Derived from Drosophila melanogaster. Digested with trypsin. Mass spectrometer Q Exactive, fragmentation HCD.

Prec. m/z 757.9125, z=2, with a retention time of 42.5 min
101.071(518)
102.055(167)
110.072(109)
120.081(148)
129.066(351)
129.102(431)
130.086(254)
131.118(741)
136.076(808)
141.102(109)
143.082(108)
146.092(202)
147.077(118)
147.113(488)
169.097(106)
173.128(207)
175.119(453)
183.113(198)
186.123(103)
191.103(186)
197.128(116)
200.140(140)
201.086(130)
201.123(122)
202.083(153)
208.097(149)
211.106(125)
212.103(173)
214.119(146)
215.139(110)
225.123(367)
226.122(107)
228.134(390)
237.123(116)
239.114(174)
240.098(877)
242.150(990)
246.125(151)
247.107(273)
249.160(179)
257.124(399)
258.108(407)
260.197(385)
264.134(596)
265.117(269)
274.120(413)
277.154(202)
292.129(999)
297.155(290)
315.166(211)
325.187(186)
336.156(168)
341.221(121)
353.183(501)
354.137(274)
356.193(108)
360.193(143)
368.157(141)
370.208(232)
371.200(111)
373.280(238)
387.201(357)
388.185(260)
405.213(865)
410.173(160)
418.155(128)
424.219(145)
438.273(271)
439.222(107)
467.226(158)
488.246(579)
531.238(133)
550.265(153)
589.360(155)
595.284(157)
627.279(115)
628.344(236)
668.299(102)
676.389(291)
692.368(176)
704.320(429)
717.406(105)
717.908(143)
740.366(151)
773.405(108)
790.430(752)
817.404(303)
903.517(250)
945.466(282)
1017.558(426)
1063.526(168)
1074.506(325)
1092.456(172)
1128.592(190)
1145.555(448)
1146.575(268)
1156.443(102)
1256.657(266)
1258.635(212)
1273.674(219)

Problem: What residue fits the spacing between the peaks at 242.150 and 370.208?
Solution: Taking the difference yields 128.058, in agreement with glutamine (Q), residue mass 128.059.

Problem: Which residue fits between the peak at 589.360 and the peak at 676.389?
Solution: Observed difference: 87.029. Matching residue: serine (S). Residue mass: 87.032.

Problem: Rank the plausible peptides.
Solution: IQQQNINSSEILK
Chance of being right: 99%
Competing matches: none in contention

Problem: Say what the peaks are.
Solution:
- y1, 147.11
- y2, 260.20
- y3, 373.28
- y5, 589.36
- y6, 676.39
- y7, 790.43
- y8, 903.52
- y9, 1017.56
- y11, 1273.67
- b2, 242.15
- b3, 370.21
- y1-H2O, 129.10
- y1-NH3, 130.09
- y7-NH3, 773.41
- y10-NH3, 1128.59
- y11-NH3, 1256.66
- y12-H2O++, 692.37
- b2-NH3, 225.12
- b3-NH3, 353.18
- b5-NH3, 595.28
- INS-H2O internal, 297.16
- INS internal, 315.17
- QNI internal, 356.19
- NSSE internal, 418.16
- imm. Q, 101.07
- imm. E, 102.06

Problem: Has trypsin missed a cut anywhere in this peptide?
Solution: Count: 0.